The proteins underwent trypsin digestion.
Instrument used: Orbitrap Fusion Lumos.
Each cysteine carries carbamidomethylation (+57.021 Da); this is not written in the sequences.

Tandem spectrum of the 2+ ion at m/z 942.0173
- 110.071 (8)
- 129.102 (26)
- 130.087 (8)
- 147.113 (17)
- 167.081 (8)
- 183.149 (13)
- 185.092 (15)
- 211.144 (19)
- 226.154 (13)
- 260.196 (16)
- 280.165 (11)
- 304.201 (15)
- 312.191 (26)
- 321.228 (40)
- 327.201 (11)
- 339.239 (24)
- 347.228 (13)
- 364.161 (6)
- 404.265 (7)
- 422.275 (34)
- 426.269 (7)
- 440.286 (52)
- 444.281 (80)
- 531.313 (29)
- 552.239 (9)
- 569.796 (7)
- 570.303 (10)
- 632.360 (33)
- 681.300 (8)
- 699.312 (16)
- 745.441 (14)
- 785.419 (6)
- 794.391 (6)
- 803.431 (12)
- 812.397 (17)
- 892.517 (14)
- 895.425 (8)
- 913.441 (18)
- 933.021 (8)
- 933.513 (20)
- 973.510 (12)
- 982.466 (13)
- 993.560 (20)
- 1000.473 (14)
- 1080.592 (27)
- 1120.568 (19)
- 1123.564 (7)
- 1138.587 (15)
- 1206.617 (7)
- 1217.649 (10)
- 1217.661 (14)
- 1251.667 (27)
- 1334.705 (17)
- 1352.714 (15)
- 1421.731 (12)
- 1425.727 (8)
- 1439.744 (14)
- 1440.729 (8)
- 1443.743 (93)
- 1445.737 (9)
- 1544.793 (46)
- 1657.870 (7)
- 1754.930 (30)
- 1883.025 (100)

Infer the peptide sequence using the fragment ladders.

Precursor m/z 942.0173 at 2+ works out to 1882.020 Da neutral mass.

y series | from C-terminus | start H2O + H+ (19.018):
y1 147.113: +128.095 = K
y2 260.196: +113.083 = L/I
y3 347.228: +87.032 = S
y4 444.281: +97.053 = P
y5 531.313: +87.032 = S
y6 632.360: +101.047 = T
y7 745.441: +113.081 = L/I
y8 892.517: +147.076 = F
y9 993.560: +101.043 = T
y10 1080.592: +87.032 = S
y11 1217.649: +137.057 = H
y13 1443.743: +226.094 = possibly E + P (order not shown)
y14 1544.793: +101.050 = T
y15 1657.870: +113.077 = L/I
y16 1754.930: +97.060 = P
From the last y ion to the whole peptide (MH+): 128.10 = K

The b ions, taken from the N-terminus, build up from a proton (1.007):
b2 226.154: +225.147 = possibly K + P (order not shown)
b3 339.239: +113.085 = L/I
b4 440.286: +101.047 = T
b? 803.431: +363.145 = a gap, left open
b? 1138.587: +335.156 = a gap, left open
b? 1251.667: +113.080 = L/I
b? 1352.714: +101.047 = T
b? 1439.744: +87.030 = S

What the steps support is KPLT<226.094>HSTFLTSPSLK; they leave the rest open. Each L may be isoleucine.

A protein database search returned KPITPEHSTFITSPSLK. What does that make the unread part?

PE accounts for the 226.094 gap (calc. 226.095).
The peptide's calculated mass is 1882.020 Da.

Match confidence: confident
Peak labels: 110.071 immonium H | 129.102 y(1)-H2O | 130.087 y(1)-NH3 | 147.113 y(1) | 167.081 internal-SP-H2O | 183.149 internal-PI-CO | 185.092 internal-SP | 211.144 internal-PI | 226.154 b(2) | 260.196 y(2) | 312.191 internal-PIT | 321.228 b(3)-H2O | 339.239 b(3) | 347.228 y(3) | 364.161 internal-PEH | 422.275 b(4)-H2O | 426.269 y(4)-H2O | 440.286 b(4) | 444.281 y(4) | 531.313 y(5) | 552.239 internal-PEHST | 569.796 b(10)^2 | 570.303 b(10)^2 13C | 632.360 y(6) | 699.312 internal-PEHSTF | 745.441 y(7) | 803.431 b(7) | 892.517 y(8) | 973.510 b(9)-H2O | 993.560 y(9) | 1080.592 y(10) | 1120.568 b(10)-H2O | 1138.587 b(10) | 1217.649 y(11) | 1251.667 b(11) | 1334.705 b(12)-H2O | 1352.714 b(12) | 1421.731 b(13)-H2O | 1425.727 y(13)-H2O | 1439.744 b(13) | 1443.743 y(13) | 1544.793 y(14) | 1657.870 y(15) | 1754.930 y(16) | 1883.025 parent